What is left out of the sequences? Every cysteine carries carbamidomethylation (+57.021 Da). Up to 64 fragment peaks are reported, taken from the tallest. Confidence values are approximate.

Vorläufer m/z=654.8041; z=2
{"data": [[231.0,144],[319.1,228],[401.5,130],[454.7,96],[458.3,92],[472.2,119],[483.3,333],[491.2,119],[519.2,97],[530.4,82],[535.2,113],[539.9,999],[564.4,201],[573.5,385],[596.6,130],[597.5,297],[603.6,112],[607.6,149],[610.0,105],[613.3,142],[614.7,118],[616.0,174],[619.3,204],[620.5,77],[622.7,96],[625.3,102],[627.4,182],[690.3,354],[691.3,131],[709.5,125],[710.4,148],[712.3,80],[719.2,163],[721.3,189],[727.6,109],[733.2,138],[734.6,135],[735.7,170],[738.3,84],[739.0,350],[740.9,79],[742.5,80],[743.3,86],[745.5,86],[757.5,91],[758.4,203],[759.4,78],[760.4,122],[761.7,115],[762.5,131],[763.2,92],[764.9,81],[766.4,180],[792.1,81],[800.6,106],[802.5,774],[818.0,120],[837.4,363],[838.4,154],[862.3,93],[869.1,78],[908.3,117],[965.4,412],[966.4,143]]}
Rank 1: DDIGAFGWKHY, probability 0.99
Modifications: none | Calculated mass: 1307.5935 Da | Precursor mass error: +0.1 ppm | Matched intensity: 38% | Backbone bonds with an ion: 8 of 10 | Protein: Probable mannosyl-oligosaccharide glucosidase (SPAC6G10.09, O14255) | Protein positions: 89-99 | Species: Schizosaccharomyces pombe | Observed mass: 1307.594 Da | Order not fixed by the main ion series: G7-W8, H10-Y11
Fragment matches:
319.1,y(2)
690.3,y(5)
837.4,y(6)
908.3,y(7)
454.7,y(7) 2+
965.4,y(8)
483.3,y(8) 2+
539.9,y(9) 2+
597.5,y(10) 2+
231.0,b(2)
472.2,b(5)
619.3,b(6)
862.3,b(8)
691.3,y(5) M+1
838.4,y(6) M+1
966.4,y(8) M+1

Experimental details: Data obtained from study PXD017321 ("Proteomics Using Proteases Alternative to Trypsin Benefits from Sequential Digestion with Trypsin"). This one is from Schizosaccharomyces pombe OY26. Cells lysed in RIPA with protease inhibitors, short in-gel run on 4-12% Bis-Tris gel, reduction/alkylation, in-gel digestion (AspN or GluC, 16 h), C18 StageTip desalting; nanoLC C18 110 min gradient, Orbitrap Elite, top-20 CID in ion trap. Proteolysis was carried out with Asp-N. Run on LTQ Orbitrap Elite, fragmented with CID. Expect fragment mass errors of up to 0.5 m/z.